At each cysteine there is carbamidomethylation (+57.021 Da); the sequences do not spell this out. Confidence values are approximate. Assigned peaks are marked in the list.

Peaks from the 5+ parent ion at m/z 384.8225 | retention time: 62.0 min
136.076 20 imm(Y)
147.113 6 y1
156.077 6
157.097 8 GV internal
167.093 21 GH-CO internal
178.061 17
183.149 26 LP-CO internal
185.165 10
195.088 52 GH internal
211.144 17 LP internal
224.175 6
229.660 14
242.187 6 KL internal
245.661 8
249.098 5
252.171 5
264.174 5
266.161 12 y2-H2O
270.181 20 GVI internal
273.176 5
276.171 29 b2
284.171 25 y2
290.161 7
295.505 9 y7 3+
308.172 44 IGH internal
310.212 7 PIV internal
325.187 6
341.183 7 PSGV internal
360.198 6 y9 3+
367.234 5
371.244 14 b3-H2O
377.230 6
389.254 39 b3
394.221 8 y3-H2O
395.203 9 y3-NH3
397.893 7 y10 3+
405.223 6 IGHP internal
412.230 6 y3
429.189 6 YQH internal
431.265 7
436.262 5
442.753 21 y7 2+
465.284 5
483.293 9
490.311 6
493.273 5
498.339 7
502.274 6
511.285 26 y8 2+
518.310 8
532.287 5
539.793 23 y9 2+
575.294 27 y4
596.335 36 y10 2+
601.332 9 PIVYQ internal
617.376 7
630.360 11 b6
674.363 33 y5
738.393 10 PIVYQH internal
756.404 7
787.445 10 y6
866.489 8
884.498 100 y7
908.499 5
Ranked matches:
* FKLPSGVIGHPIVYQHK [almost certain]
Formula: C92H142N24O21
Monoisotopic mass: 1919.0781 Da
Precursor mass error: -1.0 ppm
Matched intensity: 79%
Bond coverage: 13 of 16
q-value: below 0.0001
Measured neutral mass: 1919.076 Da
Stretches of unproven order: F1-K2, P4-G6

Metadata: organism=Methylocystis hydrogenophila. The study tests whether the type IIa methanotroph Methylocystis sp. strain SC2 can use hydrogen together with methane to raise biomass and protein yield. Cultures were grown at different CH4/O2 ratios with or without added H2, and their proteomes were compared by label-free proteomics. Conditions of this sample: strain: SC2; material: cells. Proteolytic enzyme: trypsin. Which instrument? Q Exactive.